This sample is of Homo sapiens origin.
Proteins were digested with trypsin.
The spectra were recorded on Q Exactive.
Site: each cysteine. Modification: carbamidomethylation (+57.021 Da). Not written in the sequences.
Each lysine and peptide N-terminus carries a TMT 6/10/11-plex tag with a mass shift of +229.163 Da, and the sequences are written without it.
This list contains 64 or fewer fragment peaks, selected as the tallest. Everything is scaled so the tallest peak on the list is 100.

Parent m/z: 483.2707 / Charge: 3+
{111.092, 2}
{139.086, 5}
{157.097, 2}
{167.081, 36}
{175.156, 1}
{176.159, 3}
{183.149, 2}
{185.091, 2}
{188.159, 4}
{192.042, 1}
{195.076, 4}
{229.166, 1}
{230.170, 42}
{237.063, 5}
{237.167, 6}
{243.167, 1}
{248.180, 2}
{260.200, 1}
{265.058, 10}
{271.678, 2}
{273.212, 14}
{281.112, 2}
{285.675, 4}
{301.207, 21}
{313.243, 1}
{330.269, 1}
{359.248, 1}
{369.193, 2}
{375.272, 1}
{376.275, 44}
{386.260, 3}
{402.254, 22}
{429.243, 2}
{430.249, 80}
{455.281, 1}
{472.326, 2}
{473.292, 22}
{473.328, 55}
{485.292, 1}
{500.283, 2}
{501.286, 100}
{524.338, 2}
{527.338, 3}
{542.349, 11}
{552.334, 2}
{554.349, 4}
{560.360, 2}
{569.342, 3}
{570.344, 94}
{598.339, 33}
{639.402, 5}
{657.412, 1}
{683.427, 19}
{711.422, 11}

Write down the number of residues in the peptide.
It contains 9 residues.

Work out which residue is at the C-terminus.
Lysine [K].

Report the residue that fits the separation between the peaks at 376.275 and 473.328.
The distance between the peaks is 97.053, which fits the residue mass of proline (P), 97.053.

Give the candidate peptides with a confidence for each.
{"AEAPLPS[+79.9663]PK": "high, 99%"}

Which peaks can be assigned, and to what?
501.286 [b3] | 570.344 [a4] | 430.249 [b2] | 473.328 [y2] | 376.275 [y1] | 230.170 [cleaved tag] | 598.339 [b4] | 473.292 [a3] | 402.254 [a2] | 301.207 [b1] | 683.427 [a5] | 273.212 [a1] | 711.422 [b5] | 542.349 [y3-98] | 265.058 [internal-PS[+79.9663]] | 237.167 [y2^2] | 237.063 [internal-PS[+79.9663]-28] | 639.402 [y4-98] | 369.193 [y4^2] | 271.678 [y3-98^2] | 359.248 [y1-17]